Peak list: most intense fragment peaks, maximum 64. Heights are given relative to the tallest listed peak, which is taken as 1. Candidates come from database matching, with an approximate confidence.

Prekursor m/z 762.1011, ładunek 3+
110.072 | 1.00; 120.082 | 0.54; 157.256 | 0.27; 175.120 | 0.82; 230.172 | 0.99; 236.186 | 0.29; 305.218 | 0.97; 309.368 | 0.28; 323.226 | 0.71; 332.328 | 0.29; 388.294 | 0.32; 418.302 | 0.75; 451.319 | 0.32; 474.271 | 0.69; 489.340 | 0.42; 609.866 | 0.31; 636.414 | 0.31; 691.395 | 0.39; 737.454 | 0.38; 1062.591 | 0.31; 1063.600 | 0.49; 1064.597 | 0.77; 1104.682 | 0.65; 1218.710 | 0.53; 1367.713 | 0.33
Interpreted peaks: 175.120 is y1 +R; 474.271 is y4 +PTT; 1104.682 is y7 +PTK(tmtpro); 1218.710 is y8 +N; 609.866 is y8 2+; 418.302 is b1 +(tmtpro)-L; 489.340 is b2 +A; 636.414 is b3 +F; 737.454 is b4 +T; 120.082 is Imm-F; 305.218 is tag ion
Likeliest peptide: (tmtpro)-LAFTVDDNPTK(tmtpro)PTTR (99%)
Modifications: a TMTpro tag on the N-terminus and a TMTpro tag on K11; Error: +4.1 ppm; Intensity explained: 48%; Bond coverage: 8 of 14; Protein: WW domain-containing oxidoreductase (Wwox, Q91WL8); Order not shown by the fragments: V5-D7, P9-K11, P12-T14

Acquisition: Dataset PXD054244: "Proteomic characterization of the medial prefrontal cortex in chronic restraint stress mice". Sample: Mus musculus. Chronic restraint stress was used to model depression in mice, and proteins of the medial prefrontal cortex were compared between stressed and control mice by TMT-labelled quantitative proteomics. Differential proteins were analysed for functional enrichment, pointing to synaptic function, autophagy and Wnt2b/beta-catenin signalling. The proteins were cleaved with trypsin. For these measurements the instrument was Orbitrap Fusion Lumos.